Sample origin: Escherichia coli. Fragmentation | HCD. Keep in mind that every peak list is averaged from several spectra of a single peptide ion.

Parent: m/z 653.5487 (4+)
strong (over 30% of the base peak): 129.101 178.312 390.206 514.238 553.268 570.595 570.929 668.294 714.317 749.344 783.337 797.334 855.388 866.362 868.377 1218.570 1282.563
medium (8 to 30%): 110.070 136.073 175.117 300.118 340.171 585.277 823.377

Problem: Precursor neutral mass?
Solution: Applying (m/z − 1.00728) × 4 yields 2610.166 Da.

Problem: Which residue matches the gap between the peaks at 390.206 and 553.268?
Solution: Gap of 163.062 observed, consistent with residue mass 163.063 for tyrosine (Y).

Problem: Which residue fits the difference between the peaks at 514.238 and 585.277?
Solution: The peaks are 71.039 apart, matching alanine (A) with residue mass 71.037.

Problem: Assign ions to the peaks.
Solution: y1 +R 175.117, y3 +TN 390.206, y4 +Y 553.268, y5 +D 668.294, y6 +E 797.334, y7 +A 868.377, y11 1282.563, y15²⁺ 855.388, y15³⁺ 570.595, b4 514.238, b5 +A 585.277, b6 +E 714.317, b14²⁺ 749.344, y11-CH4SO 1218.570, y15-CH4SO²⁺ 823.377, b7-H2O 783.337, internal-PDS 300.118, imm H 110.070, imm Y 136.073, y15³⁺ 13C 570.929

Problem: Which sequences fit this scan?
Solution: {"NYHVAESTPDSKPAM(+15.99)VAEDYTNR": 0.99}

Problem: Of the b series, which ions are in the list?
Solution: b4, b5, b6 and b14.

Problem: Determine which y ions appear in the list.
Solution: y1, y3, y4, y5, y6, y7, y11 and y15.